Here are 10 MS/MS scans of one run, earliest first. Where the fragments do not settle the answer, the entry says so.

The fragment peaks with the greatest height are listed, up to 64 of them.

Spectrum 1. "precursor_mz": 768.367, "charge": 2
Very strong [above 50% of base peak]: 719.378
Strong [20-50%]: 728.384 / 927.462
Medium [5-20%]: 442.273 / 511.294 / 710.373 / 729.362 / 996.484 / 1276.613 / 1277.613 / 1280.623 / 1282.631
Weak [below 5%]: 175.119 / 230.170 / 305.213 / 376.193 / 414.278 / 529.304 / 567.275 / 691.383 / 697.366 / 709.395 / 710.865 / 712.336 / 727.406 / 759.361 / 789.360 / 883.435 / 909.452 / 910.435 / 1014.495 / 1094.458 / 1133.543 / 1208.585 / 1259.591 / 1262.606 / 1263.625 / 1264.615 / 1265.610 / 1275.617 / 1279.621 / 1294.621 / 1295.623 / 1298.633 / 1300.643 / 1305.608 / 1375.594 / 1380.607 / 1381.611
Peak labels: 175.12 (y(1)), 376.19 (y(3)), 729.36 (y(6)), 927.46 (y(8)), 1094.46 (y(9)), 442.27 (b(1)), 712.34 (y(6)-NH3), 909.45 (y(8)-H2O), 910.44 (y(8)-NH3), 996.48 (y(9)-H3PO4), 511.29 (b(2)-H3PO4), 709.40 (b(4)-H3PO4), 789.36 (b(4)-H2O), 414.28 (a(1)), 719.38 (precursor-H3PO4²⁺), 759.36 (precursor-H2O²⁺), 305.21 (tag ion)
Candidate: (tmtpro)-HS(ph)PTPQQSNR
Assignment confidence: almost certain
Bond coverage: 5 of 9 | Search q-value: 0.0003 | Source protein: Serine/arginine repetitive matrix protein 1 (SRRM1, Q8IYB3) | Observed mass: 1534.719 Da | Order taken from the database: P3-T4, P5-Q7, S8-N9

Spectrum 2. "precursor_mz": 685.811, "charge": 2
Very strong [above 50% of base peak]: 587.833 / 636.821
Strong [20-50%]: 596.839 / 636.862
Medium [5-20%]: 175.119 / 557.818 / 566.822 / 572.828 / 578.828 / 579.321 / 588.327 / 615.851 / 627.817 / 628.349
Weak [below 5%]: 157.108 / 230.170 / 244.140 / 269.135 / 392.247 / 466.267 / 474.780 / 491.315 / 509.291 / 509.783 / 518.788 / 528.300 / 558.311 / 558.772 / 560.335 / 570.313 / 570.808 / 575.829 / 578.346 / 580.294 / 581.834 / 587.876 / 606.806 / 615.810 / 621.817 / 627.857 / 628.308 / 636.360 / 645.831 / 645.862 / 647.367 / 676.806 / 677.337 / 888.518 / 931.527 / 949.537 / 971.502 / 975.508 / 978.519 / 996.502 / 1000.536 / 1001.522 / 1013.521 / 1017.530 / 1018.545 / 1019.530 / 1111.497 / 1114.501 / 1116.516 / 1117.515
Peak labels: 175.12 (y(1)), 392.25 (b(1)), 491.32 (b(2)), 578.35 (b(3)), 157.11 (y(1)-H2O), 244.14 (y(2)-H3PO4), 528.30 (y(4)-H3PO4), 560.34 (b(3)-H2O), 647.37 (b(4)-H3PO4), 931.53 (b(6)-H3PO4), 466.27 (b(6)-H3PO4²⁺), 636.82 (precursor-H3PO4²⁺), 676.81 (precursor-H2O²⁺)
Candidate: (tmtpro)-SVSS(ph)QRS(ph)R
Assignment confidence: highly likely
Runners-up: (tmtpro)-SVS(ph)SQRS(ph)R, less likely
These differ only in where the modification sits.
Bond coverage: 4 of 7 | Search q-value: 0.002 | Source protein: Bcl-2-associated transcription factor 1 (BCLAF1, Q9NYF8) | Observed mass: 1369.607 Da | Order taken from the database: S4-S7

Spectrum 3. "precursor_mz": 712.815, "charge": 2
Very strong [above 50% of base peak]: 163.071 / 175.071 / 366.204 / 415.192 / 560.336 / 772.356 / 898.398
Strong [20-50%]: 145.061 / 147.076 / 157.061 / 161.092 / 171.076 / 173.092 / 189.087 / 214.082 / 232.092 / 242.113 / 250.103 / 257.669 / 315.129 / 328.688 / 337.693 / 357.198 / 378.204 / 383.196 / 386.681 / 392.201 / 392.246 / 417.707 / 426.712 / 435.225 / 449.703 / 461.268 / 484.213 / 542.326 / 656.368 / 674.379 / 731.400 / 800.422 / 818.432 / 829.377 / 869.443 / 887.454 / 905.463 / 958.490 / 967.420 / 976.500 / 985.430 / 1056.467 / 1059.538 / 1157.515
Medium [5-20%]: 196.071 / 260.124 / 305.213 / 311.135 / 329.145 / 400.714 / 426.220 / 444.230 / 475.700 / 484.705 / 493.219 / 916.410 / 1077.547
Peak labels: 163.07 (y(2)), 250.10 (y(3)), 392.25 (b(1)), 772.36 (b(4)), 829.38 (b(5)), 916.41 (b(6)), 145.06 (y(2)-H2O), 232.09 (y(3)-H2O), 461.27 (b(2)-H3PO4), 560.34 (b(3)-H3PO4), 674.38 (b(4)-H3PO4), 731.40 (b(5)-H3PO4), 818.43 (b(6)-H3PO4), 898.40 (b(6)-H2O), 905.46 (b(7)-H3PO4), 985.43 (b(7)-H2O), 976.50 (b(8)-H3PO4), 1056.47 (b(8)-H2O), 1077.55 (b(9)-H3PO4), 1157.52 (b(9)-H2O), 242.11 (int SAT-H2O), 260.12 (int SAT), 305.21 (tag ion)
Candidate: (tmtpro)-SS(ph)VNGSSATSSG
Assignment confidence: almost certain
Bond coverage: 6 of 11 | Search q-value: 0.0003 | Source protein: Polycomb complex protein BMI-1 (BMI1, P35226) | Observed mass: 1423.615 Da | Order taken from the database: S2-N4, S7-T9, S11-G12

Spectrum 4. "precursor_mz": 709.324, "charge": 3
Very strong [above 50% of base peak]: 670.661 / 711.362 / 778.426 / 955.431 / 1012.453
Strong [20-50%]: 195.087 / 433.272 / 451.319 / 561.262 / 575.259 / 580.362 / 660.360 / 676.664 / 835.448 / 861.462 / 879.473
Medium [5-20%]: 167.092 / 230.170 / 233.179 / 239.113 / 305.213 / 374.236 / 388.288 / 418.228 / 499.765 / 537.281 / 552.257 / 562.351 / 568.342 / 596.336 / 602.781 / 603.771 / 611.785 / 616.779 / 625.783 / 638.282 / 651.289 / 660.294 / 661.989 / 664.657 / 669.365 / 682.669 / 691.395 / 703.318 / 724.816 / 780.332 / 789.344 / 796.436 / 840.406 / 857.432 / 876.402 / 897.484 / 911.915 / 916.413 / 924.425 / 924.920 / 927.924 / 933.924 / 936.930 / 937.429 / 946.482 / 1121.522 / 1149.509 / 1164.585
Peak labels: 451.32 (y(1)), 580.36 (y(2)), 876.40 (y(4)), 433.27 (b(1)), 596.34 (b(2)), 711.36 (b(3)), 840.41 (b(4)), 955.43 (b(5)), 1012.45 (b(6)), 1149.51 (b(7)), 575.26 (b(7)²⁺), 625.78 (b(8)²⁺), 562.35 (y(2)-H2O), 691.40 (y(3)-H2O), 778.43 (y(4)-H3PO4), 879.47 (y(5)-H3PO4), 537.28 (y(7)-H3PO4²⁺), 937.43 (b(5)-H2O), 616.78 (b(8)-H2O²⁺), 660.29 (b(9)-H3PO4²⁺), 724.82 (b(10)-H3PO4²⁺), 568.34 (a(2)), 1121.52 (a(7)), 676.66 (precursor-H3PO4³⁺), 703.32 (precursor-H2O³⁺), 167.09 (int GH-CO), 195.09 (int GH), 239.11 (int HT), 305.21 (tag ion)
Candidate: (tmtpro)-QYDEDGHTS(ph)EEK(tmtpro)
Assignment confidence: almost certain
Bond coverage: 10 of 11 | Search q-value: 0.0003 | Source protein: Kinesin light chain 4 (KLC4, Q9NSK0) | Observed mass: 2124.950 Da | Order taken from the database: S9-E10

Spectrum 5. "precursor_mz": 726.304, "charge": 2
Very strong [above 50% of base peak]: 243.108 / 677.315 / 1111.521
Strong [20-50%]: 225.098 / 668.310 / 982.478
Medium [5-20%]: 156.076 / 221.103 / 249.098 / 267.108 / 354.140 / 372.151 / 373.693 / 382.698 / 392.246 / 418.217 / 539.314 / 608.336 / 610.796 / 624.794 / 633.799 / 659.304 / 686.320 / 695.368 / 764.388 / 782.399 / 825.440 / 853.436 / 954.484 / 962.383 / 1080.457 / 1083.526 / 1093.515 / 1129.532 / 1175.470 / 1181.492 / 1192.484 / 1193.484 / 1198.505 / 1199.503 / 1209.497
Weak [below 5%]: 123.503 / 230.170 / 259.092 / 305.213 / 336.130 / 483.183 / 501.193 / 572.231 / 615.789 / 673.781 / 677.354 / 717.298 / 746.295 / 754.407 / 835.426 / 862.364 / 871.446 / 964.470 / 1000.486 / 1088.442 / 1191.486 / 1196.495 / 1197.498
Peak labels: 243.11 (y(2)), 372.15 (y(3)), 501.19 (y(4)), 572.23 (y(5)), 746.30 (y(7)), 392.25 (b(1)), 539.31 (b(2)), 1080.46 (b(7)), 1209.50 (b(8)), 673.78 (b(9)²⁺), 225.10 (y(2)-H2O), 354.14 (y(3)-H2O), 483.18 (y(4)-H2O), 962.38 (y(9)-H3PO4), 608.34 (b(3)-H3PO4), 695.37 (b(4)-H3PO4), 782.40 (b(5)-H3PO4), 862.36 (b(5)-H2O), 853.44 (b(6)-H3PO4), 982.48 (b(7)-H3PO4), 1111.52 (b(8)-H3PO4), 1191.49 (b(8)-H2O), 624.79 (b(9)-H3PO4²⁺), 677.32 (precursor-H3PO4²⁺), 717.30 (precursor-H2O²⁺), 249.10 (int EH-H2O), 259.09 (int EE), 267.11 (int EH), 305.21 (tag ion)
Candidate: (tmtpro)-SFS(ph)SSAEEHS
Assignment confidence: almost certain
Bond coverage: 8 of 9 | Source protein: Small glutamine-rich tetratricopeptide repeat-containing protein beta (SGTB, Q96EQ0) | Observed mass: 1450.593 Da | Order taken from the database: none

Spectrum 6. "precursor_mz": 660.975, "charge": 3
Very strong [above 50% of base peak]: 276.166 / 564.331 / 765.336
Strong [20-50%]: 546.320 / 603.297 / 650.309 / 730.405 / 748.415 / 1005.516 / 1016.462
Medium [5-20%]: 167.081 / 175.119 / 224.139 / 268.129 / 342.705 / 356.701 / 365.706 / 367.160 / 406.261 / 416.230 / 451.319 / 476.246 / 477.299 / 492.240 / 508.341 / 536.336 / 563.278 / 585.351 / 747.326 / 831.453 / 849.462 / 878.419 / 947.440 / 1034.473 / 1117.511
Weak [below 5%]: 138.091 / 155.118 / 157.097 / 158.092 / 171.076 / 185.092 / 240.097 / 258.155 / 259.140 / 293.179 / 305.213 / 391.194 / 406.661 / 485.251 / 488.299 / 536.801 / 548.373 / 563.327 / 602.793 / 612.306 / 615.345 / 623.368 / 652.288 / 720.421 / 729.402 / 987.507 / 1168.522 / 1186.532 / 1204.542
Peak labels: 175.12 (y(1)), 276.17 (y(2)), 391.19 (y(3)), 492.24 (y(4)), 563.28 (y(5)), 650.31 (y(6)), 765.34 (y(7)), 878.42 (y(8)), 406.26 (b(1)), 477.30 (b(2)), 564.33 (b(3)), 748.42 (b(5)), 849.46 (b(6)), 158.09 (y(1)-NH3), 258.16 (y(2)-H2O), 259.14 (y(2)-NH3), 747.33 (y(7)-H2O), 947.44 (y(9)-H3PO4), 1034.47 (y(10)-H3PO4), 546.32 (b(3)-H2O), 730.41 (b(5)-H2O), 831.45 (b(6)-H2O), 1005.52 (b(8)-H3PO4), 536.34 (a(3)), 720.42 (a(5)), 157.10 (int SP-CO), 167.08 (int SP-H2O), 185.09 (int SP), 305.21 (tag ion)
Candidate: (tmtpro)-TASPSTSS(ph)IDSATDTR
Assignment confidence: more likely than not
Runners-up: (tmtpro)-TASPSTS(ph)SIDSATDTR, less likely
These differ only in where the modification sits.
Source protein: Arf-GAP with coiled-coil, ANK repeat and PH domain-containing protein 3 (ACAP3, Q96P50) | Observed mass: 1979.903 Da

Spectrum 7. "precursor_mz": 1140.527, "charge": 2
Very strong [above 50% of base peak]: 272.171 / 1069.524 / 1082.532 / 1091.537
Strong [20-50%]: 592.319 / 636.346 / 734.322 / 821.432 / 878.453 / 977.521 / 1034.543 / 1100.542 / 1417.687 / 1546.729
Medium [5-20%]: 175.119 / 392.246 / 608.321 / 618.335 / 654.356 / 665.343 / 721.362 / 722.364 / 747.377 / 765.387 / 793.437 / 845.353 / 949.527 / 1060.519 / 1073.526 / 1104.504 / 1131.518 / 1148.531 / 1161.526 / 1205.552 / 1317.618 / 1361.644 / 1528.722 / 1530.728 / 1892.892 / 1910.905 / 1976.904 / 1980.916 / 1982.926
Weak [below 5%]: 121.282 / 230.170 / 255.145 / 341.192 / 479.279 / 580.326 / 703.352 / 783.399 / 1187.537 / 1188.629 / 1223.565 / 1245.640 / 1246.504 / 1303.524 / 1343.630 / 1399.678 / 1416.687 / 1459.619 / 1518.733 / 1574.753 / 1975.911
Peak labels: 175.12 (y(1)), 272.17 (y(2)), 734.32 (y(6)), 1246.50 (y(12)), 1303.52 (y(13)), 1459.62 (y(15)), 392.25 (b(1)), 479.28 (b(2)), 608.32 (b(3)), 665.34 (b(4)), 722.36 (b(5)), 821.43 (b(6)), 878.45 (b(7)), 977.52 (b(8)), 1034.54 (b(9)), 1245.64 (b(12)), 1417.69 (b(14)), 1546.73 (b(15)), 255.15 (y(2)-NH3), 341.19 (y(3)-H3PO4), 636.35 (y(6)-H3PO4), 765.39 (y(7)-H3PO4), 845.35 (y(7)-H2O), 1148.53 (y(12)-H3PO4), 1205.55 (y(13)-H3PO4), 1361.64 (y(15)-H3PO4), 1574.75 (y(18)-H3PO4), 1399.68 (b(14)-H2O), 1528.72 (b(15)-H2O), 1910.91 (b(19)-H3PO4), 580.33 (a(3)), 793.44 (a(6)), 949.53 (a(8)), 1518.73 (a(15)), 1091.54 (precursor-H3PO4²⁺), 1131.52 (precursor-H2O²⁺)
Candidate: (tmtpro)-SSEGGVGVGPGGGDEPPTS(ph)PR
Assignment confidence: almost certain
Bond coverage: 14 of 20 | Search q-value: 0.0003 | Source protein: Insulin receptor substrate 2 (IRS2, Q9Y4H2) | Observed mass: 2279.039 Da | Order taken from the database: P10-G12, G13-D14, P16-S19

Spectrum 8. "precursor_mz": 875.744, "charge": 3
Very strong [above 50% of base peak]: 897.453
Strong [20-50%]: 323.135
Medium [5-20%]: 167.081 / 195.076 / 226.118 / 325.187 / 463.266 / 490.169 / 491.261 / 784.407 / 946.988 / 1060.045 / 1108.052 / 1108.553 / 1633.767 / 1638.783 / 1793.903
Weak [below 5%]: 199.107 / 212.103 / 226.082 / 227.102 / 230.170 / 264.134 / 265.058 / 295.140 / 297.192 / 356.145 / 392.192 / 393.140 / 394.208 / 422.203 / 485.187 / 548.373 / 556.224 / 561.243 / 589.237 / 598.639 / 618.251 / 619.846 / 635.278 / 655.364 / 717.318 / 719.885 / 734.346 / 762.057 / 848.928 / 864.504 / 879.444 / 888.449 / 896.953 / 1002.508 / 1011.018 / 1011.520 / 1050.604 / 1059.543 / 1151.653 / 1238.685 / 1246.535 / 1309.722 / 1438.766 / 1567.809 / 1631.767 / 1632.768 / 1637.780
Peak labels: 548.37 (y(2)), 864.50 (y(4)), 1050.60 (y(6)), 1151.65 (y(7)), 1238.69 (y(8)), 619.85 (y(8)²⁺), 1309.72 (y(9)), 655.36 (y(9)²⁺), 1438.77 (y(10)), 719.89 (y(10)²⁺), 1567.81 (y(11)), 784.41 (y(11)²⁺), 848.93 (y(12)²⁺), 1793.90 (y(13)), 897.45 (y(13)²⁺), 946.99 (y(14)²⁺), 1011.02 (y(15)²⁺), 1059.54 (y(16)²⁺), 888.45 (y(13)-H2O²⁺), 1002.51 (y(15)-NH3²⁺), 226.08 (b(2)-H3PO4), 323.14 (b(3)-H3PO4), 635.28 (b(6)-H3PO4), 734.35 (b(7)-H3PO4), 199.11 (int PE-CO), 212.10 (int NP), 226.12 (int PQ), 227.10 (int PE), 325.19 (int PQV), 356.15 (int PEE), 485.19 (int PEEE), 556.22 (int PEEEA), 1011.52 (y(15)²⁺ M+1), 1060.05 (y(16)²⁺ M+1)
Candidate: (ac)-S(ph)NPSPQVPEEEASTSVC(cam)RPK(tmtpro)
Assignment confidence: more likely than not
Runners-up: (ac)-SNPS(ph)PQVPEEEASTSVC(cam)RPK(tmtpro), less likely
These differ only in where the modification sits.
Source protein: NF-kappa-B inhibitor-like protein 1 (NFKBIL1, Q9UBC1) | Observed mass: 2624.210 Da

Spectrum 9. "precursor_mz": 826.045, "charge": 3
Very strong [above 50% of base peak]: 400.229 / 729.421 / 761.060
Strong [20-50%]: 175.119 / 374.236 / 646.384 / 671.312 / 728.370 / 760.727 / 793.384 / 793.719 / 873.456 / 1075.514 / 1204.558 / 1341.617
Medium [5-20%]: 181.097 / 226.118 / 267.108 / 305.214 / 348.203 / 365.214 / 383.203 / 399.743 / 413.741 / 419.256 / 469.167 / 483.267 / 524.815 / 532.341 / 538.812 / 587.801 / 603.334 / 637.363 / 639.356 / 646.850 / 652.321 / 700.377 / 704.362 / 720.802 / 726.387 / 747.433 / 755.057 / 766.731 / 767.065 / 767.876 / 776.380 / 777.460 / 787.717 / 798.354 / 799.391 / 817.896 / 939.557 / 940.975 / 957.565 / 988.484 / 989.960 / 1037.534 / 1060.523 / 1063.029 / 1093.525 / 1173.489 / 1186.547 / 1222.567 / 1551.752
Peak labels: 175.12 (y(1)), 400.23 (y(3)), 1173.49 (y(10)), 419.26 (b(2)), 532.34 (b(3)), 646.38 (b(4)), 1037.53 (b(7)), 587.80 (b(8)²⁺), 652.32 (b(9)²⁺), 383.20 (y(3)-NH3), 483.27 (y(4)-H3PO4), 639.36 (y(6)-H3PO4), 726.39 (y(7)-H3PO4), 873.46 (y(8)-H3PO4), 988.48 (y(9)-H3PO4), 1075.51 (y(10)-H3PO4), 1204.56 (y(11)-H3PO4), 1341.62 (y(12)-H3PO4), 671.31 (y(12)-H3PO4²⁺), 1551.75 (y(14)-H3PO4), 776.38 (y(14)-H3PO4²⁺), 729.42 (b(5)-H3PO4), 939.56 (b(7)-H3PO4), 538.81 (b(8)-H3PO4²⁺), 603.33 (b(9)-H3PO4²⁺), 646.85 (b(10)-H3PO4²⁺), 704.36 (b(11)-H3PO4²⁺), 989.96 (b(16)-H3PO4²⁺), 793.38 (precursor-H3PO4³⁺), 226.12 (int PQ), 267.11 (int HE), 348.20 (int PLH), 469.17 (int HESD), 305.21 (tag ion), 793.72 (precursor-H3PO4³⁺ M+1)
Candidate: (tmtpro)-GGLNT(ph)PLHESDFSGVT(ph)PQR
Assignment confidence: almost certain
Bond coverage: 8 of 18 | Source protein: Cell division cycle 5-like protein (CDC5L, Q99459) | Observed mass: 2475.113 Da | Order taken from the database: G1-G2, T5-L7, S10-T16, P17-Q18

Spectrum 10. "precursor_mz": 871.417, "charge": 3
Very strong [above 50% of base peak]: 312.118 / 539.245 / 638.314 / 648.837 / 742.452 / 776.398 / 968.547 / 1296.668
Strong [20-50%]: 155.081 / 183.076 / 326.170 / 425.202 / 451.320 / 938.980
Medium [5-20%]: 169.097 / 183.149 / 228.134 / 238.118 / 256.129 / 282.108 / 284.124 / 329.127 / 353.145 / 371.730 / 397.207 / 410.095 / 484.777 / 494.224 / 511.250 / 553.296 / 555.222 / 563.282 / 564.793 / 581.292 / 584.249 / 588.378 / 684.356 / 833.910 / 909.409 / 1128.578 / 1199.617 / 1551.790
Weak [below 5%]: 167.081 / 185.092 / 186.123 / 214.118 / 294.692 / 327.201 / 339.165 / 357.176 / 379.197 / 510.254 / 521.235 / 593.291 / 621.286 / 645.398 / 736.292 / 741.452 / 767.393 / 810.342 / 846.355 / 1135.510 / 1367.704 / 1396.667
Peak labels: 451.32 (y(1)), 588.38 (y(2)), 294.69 (y(2)²⁺), 645.40 (y(3)), 742.45 (y(4)), 371.73 (y(4)²⁺), 968.55 (y(6)), 484.78 (y(6)²⁺), 1128.58 (y(7)), 564.79 (y(7)²⁺), 1199.62 (y(8)), 1296.67 (y(9)), 648.84 (y(9)²⁺), 1367.70 (y(10)), 684.36 (y(10)²⁺), 1551.79 (y(12)), 776.40 (y(12)²⁺), 833.91 (y(13)²⁺), 938.98 (y(15)²⁺), 410.10 (b(3)), 736.29 (b(6)), 767.39 (y(12)-H2O²⁺), 183.08 (b(2)-H3PO4), 312.12 (b(3)-H3PO4), 425.20 (b(4)-H3PO4), 539.25 (b(5)-H3PO4), 638.31 (b(6)-H3PO4), 155.08 (int PG), 167.08 (int PS-H2O), 169.10 (int AP), 185.09 (int PS), 186.12 (int NV-CO), 214.12 (int NV), 228.13 (int LN), 238.12 (int PSA-H2O), 256.13 (int PSA), 284.12 (int EPG), 326.17 (int PID), 327.20 (int LNV), 329.13 (int PAC(cam)), 339.17 (int ELN-H2O), 357.18 (int ELN), 510.25 (int PIDPS), 555.22 (int PAC(cam)PE), 581.29 (int PIDPSA), 584.25 (int PSAPAC(cam))
Candidate: (ac)-S(ph)AELNVPIDPSAPAC(cam)PEPGHK(tmtpro)
Assignment confidence: almost certain
Bond coverage: 13 of 20 | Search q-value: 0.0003 | Source protein: Protein orai-2 (ORAI2, Q96SN7) | Observed mass: 2611.229 Da | Order taken from the database: S1-E3, L4-V6, P7-I8, P10-S11, P16-E17

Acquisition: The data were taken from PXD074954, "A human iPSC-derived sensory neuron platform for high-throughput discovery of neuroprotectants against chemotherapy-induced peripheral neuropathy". Taxonomy: Homo sapiens. SDS lysis, reduction/alkylation, methanol/chloroform precipitation, Lys-C/trypsin digestion, Fe-NTA phosphopeptide enrichment, TMTpro 18plex labelling, high-pH reversed-phase fractionation into 24 fractions, LC-MS/MS on Orbitrap Ascend. Sample conditions: run type: fraction series; extract: Fe-NTA phosphopeptide enrichment; fraction: 7. Peptides were produced with trypsin as the protease. Peptides were fragmented with HCD and the spectra were recorded on Orbitrap Ascend.